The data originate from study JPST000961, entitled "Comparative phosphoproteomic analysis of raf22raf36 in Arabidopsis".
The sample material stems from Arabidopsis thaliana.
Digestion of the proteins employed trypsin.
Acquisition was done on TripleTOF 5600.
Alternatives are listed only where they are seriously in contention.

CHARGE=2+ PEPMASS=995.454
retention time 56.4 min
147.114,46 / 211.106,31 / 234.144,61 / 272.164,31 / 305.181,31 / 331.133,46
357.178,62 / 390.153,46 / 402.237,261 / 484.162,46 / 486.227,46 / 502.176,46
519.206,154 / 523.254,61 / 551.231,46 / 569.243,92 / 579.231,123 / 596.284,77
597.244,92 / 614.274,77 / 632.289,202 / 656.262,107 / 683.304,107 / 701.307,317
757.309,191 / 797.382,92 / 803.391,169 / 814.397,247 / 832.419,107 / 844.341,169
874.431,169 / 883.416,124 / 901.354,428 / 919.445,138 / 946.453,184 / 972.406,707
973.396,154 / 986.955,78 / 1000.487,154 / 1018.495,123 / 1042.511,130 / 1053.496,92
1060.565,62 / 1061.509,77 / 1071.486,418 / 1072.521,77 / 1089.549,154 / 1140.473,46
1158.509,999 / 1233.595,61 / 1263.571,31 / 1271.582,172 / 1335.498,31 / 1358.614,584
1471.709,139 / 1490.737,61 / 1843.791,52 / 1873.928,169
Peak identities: y1 at 147.114 | y2 at 234.144 | y3 at 305.181 | y4 at 402.237 | y5 at 569.243 | y6 at 656.262 | y7 at 757.309 | y8 at 844.341 | y9 at 901.354 | y10 at 972.406 | y11 at 1071.486 | y12 at 1158.509 | y13 at 1271.582 | y14 at 1358.614 | y15 at 1471.709 | b5 at 519.206 | b6 at 632.289 | b8 at 832.419 | b9 at 919.445 | b10 at 1018.495 | b11 at 1089.549 | b13 at 1233.595 | b19 at 1843.791 | y5-H2O at 551.231 | y9-H3PO4 at 803.391 | y10-H3PO4 at 874.431 | y12-H2O at 1140.473 | b5-NH3 at 502.176 | b6-H2O at 614.274 | b7-H2O at 701.307 | b8-H2O at 814.397 | b10-H2O at 1000.487 | b11-NH3 at 1072.521 | precursor-H3PO4++ at 946.453 | precursor-NH3++ at 986.955 | internal NEL at 357.178
Peptide: TSSNELSISVAGSTSS[Phospho]PASK
How sure: very likely
Other possibilities: TSSNELSISVAGSTS[Phospho]SPASK - long shot
Localization is not certain.
Backbone bonds with an ion: 15 of 19
Neutral mass: 1988.893 Da
Residues the ladder does not order: T1-E5